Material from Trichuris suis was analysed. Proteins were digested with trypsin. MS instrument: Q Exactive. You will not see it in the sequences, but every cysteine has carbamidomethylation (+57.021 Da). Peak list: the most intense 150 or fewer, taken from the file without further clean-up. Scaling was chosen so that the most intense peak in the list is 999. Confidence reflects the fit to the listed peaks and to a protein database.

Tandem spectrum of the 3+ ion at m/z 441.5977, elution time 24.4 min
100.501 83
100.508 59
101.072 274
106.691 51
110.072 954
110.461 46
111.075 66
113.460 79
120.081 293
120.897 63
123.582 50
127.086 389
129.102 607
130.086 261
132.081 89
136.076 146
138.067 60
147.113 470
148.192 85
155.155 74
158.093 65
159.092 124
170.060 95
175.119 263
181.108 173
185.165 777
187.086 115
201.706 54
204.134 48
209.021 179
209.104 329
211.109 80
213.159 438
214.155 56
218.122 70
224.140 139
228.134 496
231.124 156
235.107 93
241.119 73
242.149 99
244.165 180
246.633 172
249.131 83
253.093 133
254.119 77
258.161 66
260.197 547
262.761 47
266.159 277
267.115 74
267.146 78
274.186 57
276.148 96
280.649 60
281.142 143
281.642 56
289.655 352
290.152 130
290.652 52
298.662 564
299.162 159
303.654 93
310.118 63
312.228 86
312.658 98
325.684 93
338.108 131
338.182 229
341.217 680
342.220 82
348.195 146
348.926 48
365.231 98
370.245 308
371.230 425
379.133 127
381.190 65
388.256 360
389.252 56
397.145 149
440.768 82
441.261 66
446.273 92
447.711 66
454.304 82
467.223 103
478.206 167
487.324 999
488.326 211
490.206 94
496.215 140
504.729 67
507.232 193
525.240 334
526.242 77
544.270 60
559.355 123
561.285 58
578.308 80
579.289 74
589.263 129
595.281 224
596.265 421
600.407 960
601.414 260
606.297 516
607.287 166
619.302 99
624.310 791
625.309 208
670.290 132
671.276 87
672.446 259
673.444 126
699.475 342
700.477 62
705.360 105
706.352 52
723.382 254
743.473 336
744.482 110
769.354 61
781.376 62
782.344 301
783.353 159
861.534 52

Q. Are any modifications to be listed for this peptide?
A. No.

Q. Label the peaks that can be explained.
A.
147.113 y1
260.197 y2
388.256 y3
487.324 y4
244.165 y4++
600.407 y5
699.475 y6
266.159 b2
381.190 b3
525.240 b5
624.310 b6
312.658 b6++
723.382 b7
129.102 y1-H2O
130.086 y1-NH3
370.245 y3-H2O
371.230 y3-NH3
249.131 b2-NH3
507.232 b5-H2O
254.119 b5-H2O++
606.297 b6-H2O
607.287 b6-NH3
303.654 b6-H2O++
705.360 b7-H2O
706.352 b7-NH3
312.228 internal VVI
341.217 internal IVQ
397.145 internal HDGS
454.304 internal IVQL
101.072 immonium Q
110.072 immonium H
111.075 immonium H isotope
342.220 internal IVQ isotope
488.326 y4 isotope
526.242 b5 isotope
601.414 y5 isotope
625.309 b6 isotope
700.477 y6 isotope

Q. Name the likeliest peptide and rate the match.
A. KHDGSVVIVQLK
Confidence in the match: 99%

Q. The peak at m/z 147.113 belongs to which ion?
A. The identity of the m/z 147.113 peak is y1: the last residue (K), charge 1+.

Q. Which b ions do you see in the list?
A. b2, b3, b5, b6 and b7.

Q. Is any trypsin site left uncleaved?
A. Yes; the enzyme missed 1, after K1.

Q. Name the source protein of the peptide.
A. Protein-L-isoaspartate(D-aspartate) O-methyltransferase (M513_09085, A0A085N5I0), residues 278 to 289.